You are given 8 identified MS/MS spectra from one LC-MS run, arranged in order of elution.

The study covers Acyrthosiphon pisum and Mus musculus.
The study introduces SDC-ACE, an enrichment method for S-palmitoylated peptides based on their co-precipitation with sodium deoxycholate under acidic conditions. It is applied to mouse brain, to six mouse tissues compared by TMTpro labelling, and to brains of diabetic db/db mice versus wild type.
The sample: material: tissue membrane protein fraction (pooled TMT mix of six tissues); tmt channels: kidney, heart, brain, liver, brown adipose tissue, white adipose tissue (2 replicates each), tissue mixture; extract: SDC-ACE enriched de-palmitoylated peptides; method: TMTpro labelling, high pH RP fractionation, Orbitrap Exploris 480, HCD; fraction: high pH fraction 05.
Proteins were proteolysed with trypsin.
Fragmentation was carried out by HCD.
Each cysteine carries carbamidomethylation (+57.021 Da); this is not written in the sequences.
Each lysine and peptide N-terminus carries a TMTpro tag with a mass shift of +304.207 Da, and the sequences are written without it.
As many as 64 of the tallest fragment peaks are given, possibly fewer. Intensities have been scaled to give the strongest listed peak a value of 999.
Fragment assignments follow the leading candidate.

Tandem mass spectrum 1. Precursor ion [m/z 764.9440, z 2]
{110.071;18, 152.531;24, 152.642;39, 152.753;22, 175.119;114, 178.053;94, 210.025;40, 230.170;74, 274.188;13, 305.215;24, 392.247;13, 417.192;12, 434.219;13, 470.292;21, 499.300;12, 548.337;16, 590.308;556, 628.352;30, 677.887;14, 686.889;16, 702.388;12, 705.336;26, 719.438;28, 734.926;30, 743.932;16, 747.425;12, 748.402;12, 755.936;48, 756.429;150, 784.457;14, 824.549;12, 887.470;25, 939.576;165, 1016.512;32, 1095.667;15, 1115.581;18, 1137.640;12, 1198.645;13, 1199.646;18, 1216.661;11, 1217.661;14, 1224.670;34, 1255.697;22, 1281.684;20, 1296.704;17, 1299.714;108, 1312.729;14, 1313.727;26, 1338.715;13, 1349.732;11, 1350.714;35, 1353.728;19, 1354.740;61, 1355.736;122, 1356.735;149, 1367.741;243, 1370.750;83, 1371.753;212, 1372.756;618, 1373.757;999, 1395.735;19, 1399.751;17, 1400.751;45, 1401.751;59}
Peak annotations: 175.119 (y1), 274.188 (y2), 434.219 (y3), 590.308 (y5), 705.336 (y6), 1137.640 (y7), 392.247 (b1), 824.549 (b2), 939.576 (b3), 1095.667 (b5), 548.337 (b5(2+)), 1255.697 (b6), 628.352 (b6(2+)), 677.887 (b7(2+)), 417.192 (y3-NH3), 755.936 (parent-H2O(2+)), 756.429 (parent-NH3(2+)), 305.215 (whole tag)
Rank 1: SKDGVCVR - very strong, 99%
PTMs: only the fixed ones
Matched intensity: 26%
Backbone bonds with an ion: 6 of 7
Protein: Puromycin-sensitive aminopeptidase (Npepps, Q11011)

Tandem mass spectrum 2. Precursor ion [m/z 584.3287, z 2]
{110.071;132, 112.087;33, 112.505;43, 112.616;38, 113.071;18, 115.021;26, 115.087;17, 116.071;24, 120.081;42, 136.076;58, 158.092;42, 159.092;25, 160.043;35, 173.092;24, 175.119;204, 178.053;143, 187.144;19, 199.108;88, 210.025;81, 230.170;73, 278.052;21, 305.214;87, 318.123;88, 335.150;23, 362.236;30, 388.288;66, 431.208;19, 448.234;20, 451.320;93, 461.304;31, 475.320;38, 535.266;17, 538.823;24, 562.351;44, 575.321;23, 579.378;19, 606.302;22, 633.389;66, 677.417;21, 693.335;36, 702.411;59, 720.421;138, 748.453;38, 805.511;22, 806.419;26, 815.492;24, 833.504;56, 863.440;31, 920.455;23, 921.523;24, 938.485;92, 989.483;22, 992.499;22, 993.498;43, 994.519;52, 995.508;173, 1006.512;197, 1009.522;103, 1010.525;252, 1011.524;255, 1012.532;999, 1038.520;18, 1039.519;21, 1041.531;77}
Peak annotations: 175.119 (y1), 535.266 (y4), 606.302 (y5), 693.335 (y6), 806.419 (y7), 362.236 (b1), 475.320 (b2), 562.351 (b3), 633.389 (b4), 158.092 (y1-NH3), 575.321 (parent-H2O(2+)), 112.087 (imm(R-NH3)), 305.214 (whole tag)
Rank 1: GLSANM[Oxidation]VR - strong, 90%
PTMs: oxidation on M6
Matched intensity: 14%
Backbone bonds with an ion: 5 of 7
Protein: Piwi-like protein 2 (Piwil2, Q8CDG1)

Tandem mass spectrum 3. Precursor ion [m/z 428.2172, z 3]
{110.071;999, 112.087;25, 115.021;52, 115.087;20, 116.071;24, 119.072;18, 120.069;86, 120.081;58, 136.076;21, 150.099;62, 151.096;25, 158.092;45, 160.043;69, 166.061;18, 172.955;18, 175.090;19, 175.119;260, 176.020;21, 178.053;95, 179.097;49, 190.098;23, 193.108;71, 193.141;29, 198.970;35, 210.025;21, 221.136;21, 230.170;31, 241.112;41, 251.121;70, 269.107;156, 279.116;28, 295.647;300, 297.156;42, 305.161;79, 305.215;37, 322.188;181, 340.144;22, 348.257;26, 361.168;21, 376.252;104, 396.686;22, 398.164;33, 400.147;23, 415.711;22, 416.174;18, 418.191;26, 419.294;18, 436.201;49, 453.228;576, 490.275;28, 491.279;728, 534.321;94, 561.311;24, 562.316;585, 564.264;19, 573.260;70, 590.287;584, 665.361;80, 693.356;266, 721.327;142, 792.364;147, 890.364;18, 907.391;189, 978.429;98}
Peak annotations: 175.119 (y1), 322.188 (y2), 453.228 (y3), 590.287 (y4), 295.647 (y4(2+)), 721.327 (y5), 361.168 (y5(2+)), 241.112 (y5(3+)), 792.364 (y6), 396.686 (y6(2+)), 907.391 (y7), 376.252 (b1), 491.279 (b2), 562.316 (b3), 693.356 (b4), 415.711 (b5(2+)), 158.092 (y1-NH3), 305.161 (y2-NH3), 436.201 (y3-NH3), 573.260 (y4-NH3), 890.364 (y7-NH3), 348.257 (a1), 534.321 (a3), 665.361 (a4), 251.121 (int. MF-CO), 269.107 (int. MH), 279.116 (int. MF), 340.144 (int. AMH), 400.147 (int. MHM), 416.174 (int. HMF), 110.071 (imm(H)), 112.087 (imm(R-NH3)), 120.081 (imm(F)), 305.215 (whole tag)
Rank 1: ADAMHMFR - very strong, 99%
PTMs: only the fixed ones
Matched intensity: 84%
Backbone bonds with an ion: 7 of 7
Protein: Sodium/mannose cotransporter SLC5A10 (Slc5a10, Q5SWY8)

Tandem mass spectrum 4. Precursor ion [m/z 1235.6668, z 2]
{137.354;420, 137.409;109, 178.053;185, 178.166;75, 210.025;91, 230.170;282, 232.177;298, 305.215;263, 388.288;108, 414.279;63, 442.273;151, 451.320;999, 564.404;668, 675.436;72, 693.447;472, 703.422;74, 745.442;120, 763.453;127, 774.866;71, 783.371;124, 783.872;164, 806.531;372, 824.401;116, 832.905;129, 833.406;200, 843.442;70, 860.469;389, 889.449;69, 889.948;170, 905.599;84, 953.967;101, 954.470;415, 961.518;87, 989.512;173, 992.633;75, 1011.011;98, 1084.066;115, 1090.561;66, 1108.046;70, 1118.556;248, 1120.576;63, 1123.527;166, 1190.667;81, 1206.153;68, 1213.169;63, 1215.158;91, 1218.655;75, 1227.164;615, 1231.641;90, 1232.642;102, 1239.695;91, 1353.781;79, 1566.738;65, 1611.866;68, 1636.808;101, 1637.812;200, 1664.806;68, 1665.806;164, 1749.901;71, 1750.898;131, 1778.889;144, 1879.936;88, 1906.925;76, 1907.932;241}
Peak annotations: 451.320 (y1), 564.404 (y2), 693.447 (y3), 806.531 (y4), 905.599 (y5), 992.633 (y6), 1239.695 (y8), 442.273 (b1), 745.442 (b3), 860.469 (b4), 989.512 (b5), 1118.556 (b6), 1231.641 (b7), 783.371 (b10(2+)), 1664.806 (b11), 832.905 (b11(2+)), 889.449 (b12(2+)), 1906.925 (b13), 953.967 (b13(2+)), 675.436 (y3-H2O), 843.442 (b4-NH3), 414.279 (a1), 961.518 (a5), 1090.561 (a6), 1636.808 (a11), 1227.164 (parent-NH3(2+)), 305.215 (whole tag), 783.872 (b10(2+)+i), 833.406 (b11(2+)+i), 1232.642 (b7+i)
Rank 1: HFRDEELSCSVLELK - very strong, 99%
PTMs: only the fixed ones
Matched intensity: 57%
Backbone bonds with an ion: 12 of 14

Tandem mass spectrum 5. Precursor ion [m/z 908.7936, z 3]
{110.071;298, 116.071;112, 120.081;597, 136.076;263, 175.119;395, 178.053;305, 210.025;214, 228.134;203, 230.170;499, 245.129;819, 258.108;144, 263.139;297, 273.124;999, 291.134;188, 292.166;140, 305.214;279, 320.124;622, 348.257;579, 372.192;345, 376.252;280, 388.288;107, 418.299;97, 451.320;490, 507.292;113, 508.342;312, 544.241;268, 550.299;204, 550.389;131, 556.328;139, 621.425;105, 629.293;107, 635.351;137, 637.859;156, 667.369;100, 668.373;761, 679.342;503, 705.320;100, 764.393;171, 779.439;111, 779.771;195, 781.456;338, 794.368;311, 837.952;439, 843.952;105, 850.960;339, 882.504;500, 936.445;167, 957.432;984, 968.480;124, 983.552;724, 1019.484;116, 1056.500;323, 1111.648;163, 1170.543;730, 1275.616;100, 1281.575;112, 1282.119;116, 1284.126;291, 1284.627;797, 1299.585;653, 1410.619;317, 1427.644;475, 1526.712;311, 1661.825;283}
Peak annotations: 451.320 (y1), 550.389 (y2), 621.425 (y3), 376.252 (b1), 507.292 (b2), 635.351 (b3), 764.393 (b4), 968.480 (b6), 348.257 (a1), 120.081 (imm(F)), 305.214 (whole tag)
Rank 1: AMQEFGIMCTERDTEAVK - strong, 90%
PTMs: only the fixed ones
Matched intensity: 15%
Backbone bonds with an ion: 8 of 17
Protein: E3 ubiquitin-protein ligase listerin (Ltn1, Q6A009)

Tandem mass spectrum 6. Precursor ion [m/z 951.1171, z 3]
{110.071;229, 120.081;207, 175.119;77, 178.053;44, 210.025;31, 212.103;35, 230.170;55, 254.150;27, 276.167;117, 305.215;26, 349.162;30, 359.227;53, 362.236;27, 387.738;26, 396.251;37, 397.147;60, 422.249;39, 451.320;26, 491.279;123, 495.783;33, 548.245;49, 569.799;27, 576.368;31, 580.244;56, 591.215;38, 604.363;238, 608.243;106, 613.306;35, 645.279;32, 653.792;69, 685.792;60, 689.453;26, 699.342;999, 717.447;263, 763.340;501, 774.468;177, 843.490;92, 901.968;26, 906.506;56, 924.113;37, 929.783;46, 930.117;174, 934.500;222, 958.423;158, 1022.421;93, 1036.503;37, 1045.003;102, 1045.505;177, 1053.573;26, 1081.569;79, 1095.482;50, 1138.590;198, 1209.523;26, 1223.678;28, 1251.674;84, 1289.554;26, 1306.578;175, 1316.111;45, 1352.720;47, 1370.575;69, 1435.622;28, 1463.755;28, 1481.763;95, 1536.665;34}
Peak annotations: 175.119 (y1), 276.167 (y2), 763.340 (y7), 1022.421 (y10), 580.244 (y11(2+)), 1370.575 (y13), 685.792 (y13(2+)), 362.236 (b1), 491.279 (b2), 604.363 (b3), 717.447 (b4), 774.468 (b5), 934.500 (b6), 1081.569 (b7), 1138.590 (b8), 1251.674 (b9), 1352.720 (b10), 1481.763 (b11), 1045.003 (b17(2+)), 699.342 (y7-CH4SO), 958.423 (y10-CH4SO), 1095.482 (y11-CH4SO), 548.245 (y11-CH4SO(2+)), 1209.523 (y12-CH4SO), 1306.578 (y13-CH4SO), 653.792 (y13-CH4SO(2+)), 1435.622 (y14-CH4SO), 1536.665 (y15-CH4SO), 1463.755 (b11-H2O), 576.368 (a3), 689.453 (a4), 906.506 (a6), 1053.573 (a7), 1223.678 (a9), 929.783 (parent-CH4SO(3+)), 212.103 (int. PN), 349.162 (int. PNH), 397.147 (int. HGSD), 608.243 (int. PNHGSD), 110.071 (imm(H)), 120.081 (imm(F)), 305.215 (whole tag), 1045.505 (b17(2+)+i)
Rank 1: GELLGCFGLTEPNHGSDPGGM[Oxidation]ETR - very strong, 98%
PTMs: oxidation on M21
Matched intensity: 85%
Backbone bonds with an ion: 16 of 23
Protein: Glutaryl-CoA dehydrogenase, mitochondrial (Gcdh, Q60759)

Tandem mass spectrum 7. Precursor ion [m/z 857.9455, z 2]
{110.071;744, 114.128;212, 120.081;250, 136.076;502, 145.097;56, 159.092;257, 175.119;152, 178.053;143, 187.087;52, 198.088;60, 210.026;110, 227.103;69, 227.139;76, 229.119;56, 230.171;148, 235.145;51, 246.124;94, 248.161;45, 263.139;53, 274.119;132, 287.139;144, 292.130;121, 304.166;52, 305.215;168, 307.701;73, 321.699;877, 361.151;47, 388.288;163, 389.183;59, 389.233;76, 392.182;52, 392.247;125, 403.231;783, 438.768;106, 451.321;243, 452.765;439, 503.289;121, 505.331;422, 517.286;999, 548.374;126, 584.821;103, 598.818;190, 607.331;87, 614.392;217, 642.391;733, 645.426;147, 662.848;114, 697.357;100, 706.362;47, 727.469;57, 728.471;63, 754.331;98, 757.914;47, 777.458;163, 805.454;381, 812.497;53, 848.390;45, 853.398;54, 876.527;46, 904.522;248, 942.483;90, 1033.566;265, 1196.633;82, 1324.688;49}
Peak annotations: 304.166 (y2), 392.247 (b1), 505.331 (b2), 642.391 (b3), 805.454 (b4), 904.522 (b5), 452.765 (b5(2+)), 1033.566 (b6), 517.286 (b6(2+)), 1196.633 (b7), 598.818 (b7(2+)), 1324.688 (b8), 662.848 (b8(2+)), 706.362 (b9(2+)), 697.357 (b9-H2O(2+)), 614.392 (a3), 777.458 (a4), 876.527 (a5), 229.119 (int. VE), 235.145 (int. YV-CO), 246.124 (int. SW-CO), 263.139 (int. YV), 274.119 (int. SW), 292.130 (int. YQ), 392.182 (int. YVE), 110.071 (imm(H)), 136.076 (imm(Y)), 159.092 (imm(W)), 305.215 (whole tag)
Rank 1: SLHYVEYQSWV - very strong, 99%
PTMs: only the fixed ones
Matched intensity: 58%
Backbone bonds with an ion: 9 of 10
Protein: Amino acid transporter (RP23-163L4.1-010, A2APM8)

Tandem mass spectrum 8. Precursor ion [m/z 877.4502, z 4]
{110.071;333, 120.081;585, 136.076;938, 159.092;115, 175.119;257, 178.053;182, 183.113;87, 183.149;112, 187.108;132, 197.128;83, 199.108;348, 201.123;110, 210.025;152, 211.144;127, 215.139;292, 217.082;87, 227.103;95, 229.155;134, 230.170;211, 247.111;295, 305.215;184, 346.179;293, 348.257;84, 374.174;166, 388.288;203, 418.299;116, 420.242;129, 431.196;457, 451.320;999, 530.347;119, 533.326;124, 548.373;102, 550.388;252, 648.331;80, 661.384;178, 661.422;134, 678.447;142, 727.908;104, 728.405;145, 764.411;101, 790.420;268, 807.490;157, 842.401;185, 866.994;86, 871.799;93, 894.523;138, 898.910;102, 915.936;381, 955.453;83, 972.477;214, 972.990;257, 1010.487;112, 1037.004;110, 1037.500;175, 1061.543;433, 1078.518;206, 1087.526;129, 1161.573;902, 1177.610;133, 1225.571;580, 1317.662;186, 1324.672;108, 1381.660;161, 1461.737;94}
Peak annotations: 175.119 (y1), 1177.610 (y11), 1324.672 (y12), 1461.737 (y13), 972.990 (y17(2+)), 420.242 (b1), 533.326 (b2), 661.384 (b3), 790.420 (b4), 110.071 (imm(H)), 120.081 (imm(F)), 305.215 (whole tag)
Rank 1: DLQELDDSTQLPLLCHFSETAEGLTTIR - strong, 90%
PTMs: only the fixed ones
Matched intensity: 19%
Backbone bonds with an ion: 9 of 27
Protein: ATP-binding cassette sub-family C member 9 (Abcc9, P70170)